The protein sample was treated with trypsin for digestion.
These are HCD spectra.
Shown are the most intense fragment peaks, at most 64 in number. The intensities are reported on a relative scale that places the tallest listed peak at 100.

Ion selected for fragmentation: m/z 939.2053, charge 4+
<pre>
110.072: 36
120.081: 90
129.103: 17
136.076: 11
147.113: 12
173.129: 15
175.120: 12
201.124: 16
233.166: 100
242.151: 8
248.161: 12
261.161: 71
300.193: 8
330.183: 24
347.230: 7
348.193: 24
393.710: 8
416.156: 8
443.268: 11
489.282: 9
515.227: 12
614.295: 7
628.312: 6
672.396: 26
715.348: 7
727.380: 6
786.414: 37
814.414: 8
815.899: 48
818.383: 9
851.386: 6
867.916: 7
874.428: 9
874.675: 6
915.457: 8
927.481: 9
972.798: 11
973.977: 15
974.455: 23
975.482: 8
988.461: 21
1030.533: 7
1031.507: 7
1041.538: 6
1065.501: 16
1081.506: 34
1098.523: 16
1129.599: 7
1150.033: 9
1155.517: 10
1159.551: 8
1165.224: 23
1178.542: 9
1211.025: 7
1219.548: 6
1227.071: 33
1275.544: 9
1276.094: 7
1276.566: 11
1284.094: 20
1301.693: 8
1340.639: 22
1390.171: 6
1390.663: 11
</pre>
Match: FLSIVYDHVINPGHWTEDMRDEALEPAELNSR
Confidence in the match: confident, 99%
Could also be: n/a
Elemental formula: C166H249N45O53S
Monoisotopic mass: 3752.7893 Da
Error: +0.7 ppm
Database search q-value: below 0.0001
Observed mass: 3752.792 Da
Order not shown by the fragments: F1-L2, Y6-D7, T16-D18, M19-L24, P26-E28, L29-S31
Fragment assignments: 175.120 y1, 489.282 y4, 786.414 y7, 393.710 y7 2+, 915.457 y8, 815.899 y14 2+, 988.461 y17 2+, 1081.506 y18 2+, 1150.033 y19 2+, 1178.542 y20 2+, 1227.071 y21 2+, 818.383 y21 3+, 1284.094 y22 2+, 1340.639 y23 2+, 1390.171 y24 2+, 972.798 y25 3+, 1065.501 y27 3+, 1098.523 y28 3+, 1165.224 y30 3+, 261.161 b2, 348.193 b3, 1301.693 b11, 330.183 b3-H2O, 443.268 b4-H2O, 233.166 a2, 173.129 internal LS-CO, 201.124 internal LS, 300.193 internal SIV, 416.156 internal YDH, 515.227 internal VYDH, 110.072 imm H, 120.081 imm F, 136.076 imm Y, 1390.663 y24 2+ isotope